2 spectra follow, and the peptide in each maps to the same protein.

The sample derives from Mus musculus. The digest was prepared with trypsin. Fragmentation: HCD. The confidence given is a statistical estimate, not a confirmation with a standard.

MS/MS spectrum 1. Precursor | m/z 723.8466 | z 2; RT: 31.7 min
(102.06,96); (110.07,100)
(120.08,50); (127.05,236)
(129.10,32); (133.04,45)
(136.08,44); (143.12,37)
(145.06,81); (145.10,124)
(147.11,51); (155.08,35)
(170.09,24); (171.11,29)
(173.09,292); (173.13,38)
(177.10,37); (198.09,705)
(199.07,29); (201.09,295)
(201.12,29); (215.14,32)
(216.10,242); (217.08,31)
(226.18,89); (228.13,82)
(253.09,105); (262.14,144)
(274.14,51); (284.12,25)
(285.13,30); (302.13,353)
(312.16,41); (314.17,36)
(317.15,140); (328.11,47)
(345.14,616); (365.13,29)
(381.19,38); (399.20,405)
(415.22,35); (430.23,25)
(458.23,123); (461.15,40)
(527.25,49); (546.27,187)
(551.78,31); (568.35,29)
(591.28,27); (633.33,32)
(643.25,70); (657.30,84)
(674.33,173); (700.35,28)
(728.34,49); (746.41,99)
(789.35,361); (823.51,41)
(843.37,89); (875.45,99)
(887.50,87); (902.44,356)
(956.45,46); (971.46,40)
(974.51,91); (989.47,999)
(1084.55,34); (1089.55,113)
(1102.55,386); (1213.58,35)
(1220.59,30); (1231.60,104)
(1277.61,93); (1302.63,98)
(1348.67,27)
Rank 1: (carb)-TAELSLDQFHDK [probable, 90%]
Peak identities: 147.11 y(1), 262.14 y(2), 399.20 y(3), 546.27 y(4), 674.33 y(5), 789.35 y(6), 902.44 y(7), 989.47 y(8), 1102.55 y(9), 551.78 y(9)^2, 1231.60 y(10), 1302.63 y(11), 145.06 b(1), 216.10 b(2), 345.14 b(3), 458.23 b(4), 129.10 y(1)-H2O, 381.19 y(3)-H2O, 657.30 y(5)-NH3, 971.46 y(8)-H2O, 1084.55 y(9)-H2O, 1213.58 y(10)-H2O, 198.09 b(2)-H2O, 527.25 b(5)-H2O, 317.15 a(3), 173.09 internal-AE-CO, 173.13 internal-LS-CO, 201.09 internal-AE, 201.12 internal-LS, 253.09 internal-HD, 285.13 internal-FH, 314.17 internal-AEL, 102.06 Imm-E, 110.07 Imm-H, 120.08 Imm-F

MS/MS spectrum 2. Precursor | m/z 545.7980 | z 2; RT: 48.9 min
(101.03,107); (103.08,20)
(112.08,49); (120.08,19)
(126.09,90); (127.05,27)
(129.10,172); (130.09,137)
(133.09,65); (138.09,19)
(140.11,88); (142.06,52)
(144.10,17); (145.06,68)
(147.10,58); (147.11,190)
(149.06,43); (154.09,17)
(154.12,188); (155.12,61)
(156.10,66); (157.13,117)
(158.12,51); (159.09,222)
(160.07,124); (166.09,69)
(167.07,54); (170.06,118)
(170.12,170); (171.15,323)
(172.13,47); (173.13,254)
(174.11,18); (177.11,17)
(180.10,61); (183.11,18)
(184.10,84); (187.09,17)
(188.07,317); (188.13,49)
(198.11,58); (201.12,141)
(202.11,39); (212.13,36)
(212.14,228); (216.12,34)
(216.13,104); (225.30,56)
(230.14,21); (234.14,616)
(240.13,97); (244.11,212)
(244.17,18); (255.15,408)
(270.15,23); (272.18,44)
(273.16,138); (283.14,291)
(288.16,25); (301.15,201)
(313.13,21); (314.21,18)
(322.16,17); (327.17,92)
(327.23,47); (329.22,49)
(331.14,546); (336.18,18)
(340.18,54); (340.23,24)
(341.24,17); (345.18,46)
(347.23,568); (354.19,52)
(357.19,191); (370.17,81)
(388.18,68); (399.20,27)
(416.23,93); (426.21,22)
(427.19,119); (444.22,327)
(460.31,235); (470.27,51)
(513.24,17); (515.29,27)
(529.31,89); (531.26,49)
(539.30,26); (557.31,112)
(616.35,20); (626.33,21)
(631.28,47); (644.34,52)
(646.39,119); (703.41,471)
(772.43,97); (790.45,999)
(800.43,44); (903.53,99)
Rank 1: (carb)-GSLSGWILSK [probable, 85%]
Peak identities: 147.11 y(1), 234.14 y(2), 347.23 y(3), 460.31 y(4), 646.39 y(5), 703.41 y(6), 790.45 y(7), 903.53 y(8), 101.03 b(1), 188.07 b(2), 301.15 b(3), 388.18 b(4), 631.28 b(6), 129.10 y(1)-H2O, 130.09 y(1)-NH3, 216.13 y(2)-H2O, 329.22 y(3)-H2O, 772.43 y(7)-H2O, 170.06 b(2)-H2O, 283.14 b(3)-H2O, 370.17 b(4)-H2O, 427.19 b(5)-H2O, 160.07 a(2), 273.16 a(3), 127.05 internal-SG-H2O, 145.06 internal-SG, 173.13 internal-SL-CO, 183.11 internal-SL-H2O, 201.12 internal-SL, 244.11 internal-GW, 270.15 internal-SLS-H2O, 288.16 internal-SLS, 313.13 internal-SGW-H2O, 314.21 internal-ILS, 331.14 internal-SGW, 345.18 internal-SLSG, 357.19 internal-GWI, 444.22 internal-LSGW, 470.27 internal-GWIL, 159.09 Imm-W

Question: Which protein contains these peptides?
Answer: Calnexin (Canx, P35564).

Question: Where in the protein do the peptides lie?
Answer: GSLSGWILSK (79-88), TAELSLDQFHDK (172-183).

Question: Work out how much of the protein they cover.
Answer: The covered part amounts to 22 of 591 residues (4%).